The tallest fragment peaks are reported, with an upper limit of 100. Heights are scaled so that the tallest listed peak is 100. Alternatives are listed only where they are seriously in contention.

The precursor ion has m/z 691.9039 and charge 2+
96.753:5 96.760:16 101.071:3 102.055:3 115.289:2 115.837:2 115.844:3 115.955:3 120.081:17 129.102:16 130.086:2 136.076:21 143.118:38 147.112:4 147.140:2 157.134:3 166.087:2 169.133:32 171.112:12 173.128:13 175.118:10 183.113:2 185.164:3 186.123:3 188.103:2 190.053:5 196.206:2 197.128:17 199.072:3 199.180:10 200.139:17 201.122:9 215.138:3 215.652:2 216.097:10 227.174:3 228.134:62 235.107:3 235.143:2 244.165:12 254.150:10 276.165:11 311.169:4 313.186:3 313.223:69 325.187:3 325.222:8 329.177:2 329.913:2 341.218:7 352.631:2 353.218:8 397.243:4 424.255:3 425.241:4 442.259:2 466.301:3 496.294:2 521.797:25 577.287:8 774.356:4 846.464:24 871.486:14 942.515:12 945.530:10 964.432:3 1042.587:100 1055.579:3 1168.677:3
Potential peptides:
- LGGIPVGVITAETR - near certain, 99%
Elemental formula: C61H107N17O19
Precursor mass error: +0.2 ppm
Bonds covered: 8 of 13
Protein: Acetyl-CoA carboxylase (TRIADDRAFT_22916, B3RSH2)
Neutral mass: 1381.793 Da
Ions assigned:
175.118  y1
276.165  y2
577.287  y5
846.464  y8
945.530  y9
1042.587  y10
521.797  y10(2+)
171.112  b2
228.134  b3
341.218  b4
143.118  a2
200.139  a3
313.223  a4
169.133  internal PV-CO
197.128  internal PV
215.138  internal IT
254.150  internal PVG
325.187  internal GGIP
353.218  internal PVGV
466.301  internal PVGVI
102.055  imm. E

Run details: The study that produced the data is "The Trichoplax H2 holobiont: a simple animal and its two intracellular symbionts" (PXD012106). Sampled organism(s): Trichoplax sp. H2. Experimental condition: material: whole animals. For digestion, trypsin was used. The measurements used Q Exactive as the mass spectrometer and HCD for fragmentation.